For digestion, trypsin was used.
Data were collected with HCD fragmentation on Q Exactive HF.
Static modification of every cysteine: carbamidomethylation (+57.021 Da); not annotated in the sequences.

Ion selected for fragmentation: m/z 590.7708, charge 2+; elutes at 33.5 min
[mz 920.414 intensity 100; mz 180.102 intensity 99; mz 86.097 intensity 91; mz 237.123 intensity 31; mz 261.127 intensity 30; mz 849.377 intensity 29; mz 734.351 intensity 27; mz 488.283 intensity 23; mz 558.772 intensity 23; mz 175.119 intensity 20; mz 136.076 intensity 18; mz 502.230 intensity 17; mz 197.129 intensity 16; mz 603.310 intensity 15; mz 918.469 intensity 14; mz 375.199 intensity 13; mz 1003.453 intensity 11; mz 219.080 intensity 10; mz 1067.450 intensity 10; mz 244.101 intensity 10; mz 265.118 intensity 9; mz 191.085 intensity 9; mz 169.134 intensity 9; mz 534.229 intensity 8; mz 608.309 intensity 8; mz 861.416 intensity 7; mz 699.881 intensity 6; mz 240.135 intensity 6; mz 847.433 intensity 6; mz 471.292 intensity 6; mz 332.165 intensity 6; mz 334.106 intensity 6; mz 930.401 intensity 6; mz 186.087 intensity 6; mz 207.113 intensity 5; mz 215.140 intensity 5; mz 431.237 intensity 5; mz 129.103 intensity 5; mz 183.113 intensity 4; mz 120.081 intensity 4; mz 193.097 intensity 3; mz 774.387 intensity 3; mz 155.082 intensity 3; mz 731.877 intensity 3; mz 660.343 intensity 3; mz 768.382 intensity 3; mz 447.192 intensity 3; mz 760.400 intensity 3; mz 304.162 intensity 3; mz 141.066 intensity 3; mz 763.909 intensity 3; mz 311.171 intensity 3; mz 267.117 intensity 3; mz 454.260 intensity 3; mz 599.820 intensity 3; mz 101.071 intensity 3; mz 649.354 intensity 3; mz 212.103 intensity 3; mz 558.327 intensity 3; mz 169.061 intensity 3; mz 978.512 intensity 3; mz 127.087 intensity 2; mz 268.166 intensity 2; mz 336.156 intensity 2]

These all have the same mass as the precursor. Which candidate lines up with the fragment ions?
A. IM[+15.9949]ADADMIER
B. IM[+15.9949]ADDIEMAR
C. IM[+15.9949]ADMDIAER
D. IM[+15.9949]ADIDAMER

Pick C, IM[+15.9949]ADMDIAER.

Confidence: 0.99
Ion assignments: 175.119 is y1 +R | 304.162 is y2 +E | 375.199 is y3 +A | 488.283 is y4 +I | 603.310 is y5 +D | 734.351 is y6 +M | 849.377 is y7 +D | 920.414 is y8 +A | 1067.450 is y9 +M[+15.9949] | 534.229 is y9(2+) | 261.127 is b2 +IM[+15.9949] | 332.165 is b3 +A | 447.192 is b4 +D | 1003.453 is y9-CH4SO | 502.230 is y9-CH4SO(2+) | 197.129 is b2-CH4SO | 268.166 is b3-CH4SO | 558.772 is p-CH4SO(2+) | 191.085 is internal-M[+15.9949]A-CO | 219.080 is internal-M[+15.9949]A | 334.106 is internal-M[+15.9949]AD | 86.097 is imm L/I